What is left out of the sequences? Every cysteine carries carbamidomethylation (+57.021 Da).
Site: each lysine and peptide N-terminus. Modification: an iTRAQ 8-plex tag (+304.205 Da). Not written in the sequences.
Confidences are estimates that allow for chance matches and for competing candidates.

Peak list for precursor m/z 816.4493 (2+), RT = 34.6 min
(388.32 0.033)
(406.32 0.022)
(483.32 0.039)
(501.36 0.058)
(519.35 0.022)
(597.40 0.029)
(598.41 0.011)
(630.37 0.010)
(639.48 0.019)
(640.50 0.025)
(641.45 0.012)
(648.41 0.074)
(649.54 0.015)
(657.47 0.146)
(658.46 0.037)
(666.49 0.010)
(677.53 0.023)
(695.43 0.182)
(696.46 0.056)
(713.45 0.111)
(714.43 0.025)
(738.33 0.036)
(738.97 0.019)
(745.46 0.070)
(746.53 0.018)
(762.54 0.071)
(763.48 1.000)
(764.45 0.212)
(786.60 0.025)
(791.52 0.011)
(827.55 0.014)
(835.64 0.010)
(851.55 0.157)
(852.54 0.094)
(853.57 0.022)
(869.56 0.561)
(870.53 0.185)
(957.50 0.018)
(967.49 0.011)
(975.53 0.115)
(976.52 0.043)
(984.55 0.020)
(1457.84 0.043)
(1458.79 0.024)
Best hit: TLEDPDLNVRR (99%)
Modifications: only the fixed ones
Theoretical neutral mass: 1630.8945 Da
Precursor error: -6.4 ppm
Intensity explained: 76%
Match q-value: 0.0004
Observed mass: 1630.884 Da
Order not shown by the fragments: P5-D6, L7-R10
Ion assignments: 406.32 [b1], 501.36 [b2-H2O], 519.35 [b2], 640.50 [y5-NH3], 641.45 [y5-NH3 M+1], 648.41 [b3], 649.54 [b3 M+1], 657.47 [y5], 658.46 [y5 M+1], 745.46 [b4-H2O], 746.53 [b4-H2O M+1], 763.48 [b4], 764.45 [b4 M+1], 851.55 [y7-H2O], 869.56 [y7], 870.53 [y7 M+1], 957.50 [b6-H2O], 975.53 [b6], 976.52 [b6 M+1], 1457.84 [b10], 1458.79 [b10 M+1]

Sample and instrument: This one is from Rattus rattus. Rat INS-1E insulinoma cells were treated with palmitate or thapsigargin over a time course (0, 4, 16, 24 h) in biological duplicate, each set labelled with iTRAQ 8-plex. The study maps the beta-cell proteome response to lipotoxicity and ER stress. Conditions of this sample: material: INS-1E insulinoma cells; strain: INS-1E. Proteolysis: trypsin. Run on LTQ Orbitrap Velos, fragmented with CID. MS2 resolution: low (0.5 m/z tolerance).